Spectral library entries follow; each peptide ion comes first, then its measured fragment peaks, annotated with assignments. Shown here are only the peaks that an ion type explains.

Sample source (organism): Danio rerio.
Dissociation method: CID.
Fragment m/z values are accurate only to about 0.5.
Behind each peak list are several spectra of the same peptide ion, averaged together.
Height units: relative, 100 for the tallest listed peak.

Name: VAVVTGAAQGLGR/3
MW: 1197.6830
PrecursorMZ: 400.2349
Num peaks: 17
232.0 100 y(2)
299.6 28 b(7)++
335.2 65 b(8)++
345.2 53 y(3)
365.2 43 y(8)++
369.2 55 b(4)
394.6 60 parent-H2O+++
416.2 44 y(9)++
475.4 25 b(11)-H2O++
484.2 53 b(11)++
512.8 23 b(12)++
514.8 67 y(11)++
530.4 81 y(5)
531.4 23 y(5) isotope
598.4 85 b(7)
669.4 32 b(8)
854.4 24 b(10)
Confidence in the match: very strong

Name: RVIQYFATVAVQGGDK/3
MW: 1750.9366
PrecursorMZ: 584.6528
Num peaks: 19
376.2 40 y(4)
490.2 11 b(8)++
504.2 18 y(5)
530.8 70 b(9)-H2O++
539.8 33 b(9)++
566.4 13 b(10)-H2O++
575.4 76 b(10)++
579.0 100 parent-H2O+++
603.4 43 y(6)
604.4 12 y(6) isotope
624.8 37 b(11)++
674.4 65 y(7)
675.4 24 y(7) isotope
688.8 23 b(12)++
717.4 11 b(13)++
746.4 9 b(14)++
803.4 11 b(15)++
979.6 10 b(8)
1078.6 10 b(9)
Confidence in the match: very strong